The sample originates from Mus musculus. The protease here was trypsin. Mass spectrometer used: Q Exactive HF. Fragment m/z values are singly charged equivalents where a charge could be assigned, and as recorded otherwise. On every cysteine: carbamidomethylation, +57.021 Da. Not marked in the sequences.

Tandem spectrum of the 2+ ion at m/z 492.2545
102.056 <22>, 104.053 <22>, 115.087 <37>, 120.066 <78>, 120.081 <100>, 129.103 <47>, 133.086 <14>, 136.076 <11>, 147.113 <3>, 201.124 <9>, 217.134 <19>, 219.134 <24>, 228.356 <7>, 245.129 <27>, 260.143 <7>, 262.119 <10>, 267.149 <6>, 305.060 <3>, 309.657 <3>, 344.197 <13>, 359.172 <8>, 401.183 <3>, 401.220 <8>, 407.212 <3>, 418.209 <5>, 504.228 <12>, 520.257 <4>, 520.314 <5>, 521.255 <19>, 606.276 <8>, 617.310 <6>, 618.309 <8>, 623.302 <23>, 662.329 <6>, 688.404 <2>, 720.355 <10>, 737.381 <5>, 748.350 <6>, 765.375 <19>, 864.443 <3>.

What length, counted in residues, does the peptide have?
Its length is 8 residues.

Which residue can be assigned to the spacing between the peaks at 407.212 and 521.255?
Subtraction gives 114.043, which matches the residue mass of asparagine (N) (114.043).

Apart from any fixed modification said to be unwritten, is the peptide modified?
No, none.

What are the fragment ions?
120.081: F immonium, 120.066: y(1), 245.129: internal-PF, 219.134: y(2), 102.056: y(1)-H2O, 104.053: M immonium, 521.255: b(4), 217.134: internal-PF-CO, 765.375: b(6), 344.197: internal-PFV, 504.228: b(4)-NH3, 262.119: internal-FN, 201.124: y(2)-H2O, 359.172: internal-FNP, 618.309: b(5), 260.143: b(2), 748.350: b(6)-NH3, 737.381: a(6), 309.657: b(5) 2+, 407.212: b(3), 864.443: b(7)

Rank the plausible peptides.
{"MKFNPFVT": "secure"}